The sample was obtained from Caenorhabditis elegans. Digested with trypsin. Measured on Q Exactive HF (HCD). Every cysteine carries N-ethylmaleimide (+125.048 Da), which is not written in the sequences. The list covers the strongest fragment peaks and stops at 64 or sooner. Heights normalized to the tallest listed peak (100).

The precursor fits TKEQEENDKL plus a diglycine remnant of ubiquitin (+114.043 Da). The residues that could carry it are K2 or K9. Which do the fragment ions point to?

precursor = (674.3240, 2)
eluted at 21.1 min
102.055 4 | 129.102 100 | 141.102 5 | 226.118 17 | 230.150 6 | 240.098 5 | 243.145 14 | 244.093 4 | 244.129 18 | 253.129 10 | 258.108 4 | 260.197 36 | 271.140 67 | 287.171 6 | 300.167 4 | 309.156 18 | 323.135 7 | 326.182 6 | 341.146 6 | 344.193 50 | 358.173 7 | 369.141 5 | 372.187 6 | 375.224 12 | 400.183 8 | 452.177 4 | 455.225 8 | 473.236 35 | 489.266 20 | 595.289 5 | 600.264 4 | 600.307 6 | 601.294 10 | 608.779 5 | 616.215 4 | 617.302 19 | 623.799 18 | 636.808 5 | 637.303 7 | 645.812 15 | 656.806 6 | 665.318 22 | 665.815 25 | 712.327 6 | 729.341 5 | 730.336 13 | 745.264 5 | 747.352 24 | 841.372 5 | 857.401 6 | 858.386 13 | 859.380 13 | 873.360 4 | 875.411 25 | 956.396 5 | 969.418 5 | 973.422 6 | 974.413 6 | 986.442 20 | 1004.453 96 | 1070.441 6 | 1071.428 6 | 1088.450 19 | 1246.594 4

Modified at K2: TK(gg)EQEENDKL. The fragment evidence, y(2) at 260.197, b(2) at 344.193 and y(8) at 1004.453, agrees with K2 but not with K9.

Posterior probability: 99%
Fragment matches: 102.055 -> imm E, 240.098 -> internal-EQ-H2O, 244.093 -> internal-EN, 244.129 -> internal-DK, 258.108 -> internal-EQ, 260.197 -> y(2), 326.182 -> b(2)-H2O, 344.193 -> b(2), 358.173 -> internal-NDK, 372.187 -> internal-K(gg)E, 375.224 -> y(3), 455.225 -> b(3)-H2O, 473.236 -> b(3), 489.266 -> y(4), 600.264 -> b(9)-NH3²⁺, 601.294 -> b(4), 608.779 -> b(9)²⁺, 623.799 -> y(9)²⁺, 665.318 -> precursor-H2O²⁺, 665.815 -> precursor-NH3²⁺, 712.327 -> b(5)-H2O, 729.341 -> y(6)-H2O, 730.336 -> b(5), 747.352 -> y(6), 841.372 -> b(6)-H2O, 857.401 -> y(7)-H2O, 858.386 -> y(7)-NH3, 859.380 -> b(6), 875.411 -> y(7), 956.396 -> b(7)-NH3, 973.422 -> b(7), 986.442 -> y(8)-H2O, 1004.453 -> y(8), 1070.441 -> b(8)-H2O, 1071.428 -> b(8)-NH3, 1088.450 -> b(8), 1246.594 -> y(9)